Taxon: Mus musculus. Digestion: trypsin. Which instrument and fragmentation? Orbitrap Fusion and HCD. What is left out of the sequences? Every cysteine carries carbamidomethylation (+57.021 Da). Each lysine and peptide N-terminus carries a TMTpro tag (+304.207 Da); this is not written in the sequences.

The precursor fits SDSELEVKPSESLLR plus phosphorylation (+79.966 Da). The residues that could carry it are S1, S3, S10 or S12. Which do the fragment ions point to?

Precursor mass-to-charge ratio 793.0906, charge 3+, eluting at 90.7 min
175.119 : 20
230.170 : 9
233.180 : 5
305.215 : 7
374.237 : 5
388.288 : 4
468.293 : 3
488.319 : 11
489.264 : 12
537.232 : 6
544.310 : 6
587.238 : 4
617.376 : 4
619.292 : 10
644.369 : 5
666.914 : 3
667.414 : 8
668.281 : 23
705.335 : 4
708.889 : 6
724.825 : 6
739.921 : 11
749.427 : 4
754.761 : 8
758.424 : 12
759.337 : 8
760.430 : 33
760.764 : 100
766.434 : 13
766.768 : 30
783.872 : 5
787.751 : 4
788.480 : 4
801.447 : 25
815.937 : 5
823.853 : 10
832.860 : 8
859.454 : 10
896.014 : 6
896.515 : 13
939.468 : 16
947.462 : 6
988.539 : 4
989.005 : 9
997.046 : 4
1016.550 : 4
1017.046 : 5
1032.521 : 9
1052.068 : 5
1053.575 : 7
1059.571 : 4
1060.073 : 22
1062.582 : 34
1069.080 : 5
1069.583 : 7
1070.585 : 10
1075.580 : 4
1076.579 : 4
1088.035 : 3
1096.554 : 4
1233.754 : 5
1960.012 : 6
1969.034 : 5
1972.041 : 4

The site is S1, and the peptide is written S[+79.9663]DSELEVKPSESLLR. A modification at S1 accounts for b2 at 587.238 and y13++ at 896.014, whereas one at S3 does not. y7 at 801.447, y13++ at 896.014 and y8 at 1233.754 will fit S1 but will not fit S10. A modification at S1 accounts for y4 at 488.319, y7 at 801.447 and y13++ at 896.014, whereas one at S12 does not.

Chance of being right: 0.98
Assigned peaks:
ion	m/z
parent-H3PO4+++	760.430
y7	801.447
y1	175.119
y13++ isotope	896.515
b2-H3PO4	489.264
b8-H3PO4++	739.921
y4	488.319
intact tag	305.215
y13++	896.014
b6-H3PO4	947.462
y8	1233.754
b4-H3PO4	705.335
y8++	617.376
b2	587.238
y9++	666.914